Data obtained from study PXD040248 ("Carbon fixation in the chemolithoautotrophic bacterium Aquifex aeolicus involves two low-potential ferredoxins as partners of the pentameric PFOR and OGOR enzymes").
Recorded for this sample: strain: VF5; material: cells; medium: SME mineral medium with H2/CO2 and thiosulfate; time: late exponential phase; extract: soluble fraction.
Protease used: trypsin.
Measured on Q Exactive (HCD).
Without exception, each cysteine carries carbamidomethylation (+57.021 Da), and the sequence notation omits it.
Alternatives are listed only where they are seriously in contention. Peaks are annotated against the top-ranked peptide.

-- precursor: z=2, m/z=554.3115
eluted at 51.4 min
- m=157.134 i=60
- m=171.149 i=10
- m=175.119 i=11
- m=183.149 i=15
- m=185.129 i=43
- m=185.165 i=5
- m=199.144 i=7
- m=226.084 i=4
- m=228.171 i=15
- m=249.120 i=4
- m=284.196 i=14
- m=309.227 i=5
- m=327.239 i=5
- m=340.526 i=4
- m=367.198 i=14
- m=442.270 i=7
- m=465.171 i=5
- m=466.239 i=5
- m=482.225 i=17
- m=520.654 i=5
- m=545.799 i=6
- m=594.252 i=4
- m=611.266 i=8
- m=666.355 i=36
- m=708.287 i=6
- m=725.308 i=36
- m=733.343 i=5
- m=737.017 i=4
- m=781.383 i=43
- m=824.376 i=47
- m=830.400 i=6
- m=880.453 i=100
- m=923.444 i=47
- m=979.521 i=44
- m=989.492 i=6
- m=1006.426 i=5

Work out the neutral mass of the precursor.
It comes to 1106.608 Da, via (m/z − 1.00728) × 2.

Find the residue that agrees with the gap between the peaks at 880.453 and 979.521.
The residue mass of valine (V) is 99.068, which matches the gap of 99.068.

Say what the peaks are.
175.119 is y1+, 466.239 is y4+, 666.355 is y6+, 781.383 is y7+, 880.453 is y8+, 979.521 is y9+, 228.171 is b2+, 327.239 is b3+, 442.270 is b4+, 309.227 is b3-H2O+, 545.799 is prec-NH3++, 171.149 is internal VV-CO, 199.144 is internal VV

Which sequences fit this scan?
- KVVDLSGAYR	very high, 99%
Looks chimeric with: AIVVNEDGYK [z=2] - 185.129 is b2+, 284.196 is b3+, 367.198 is y3+, 482.225 is y4+, 611.266 is y5+, 725.308 is y6+, 824.376 is y7+, 923.444 is y8+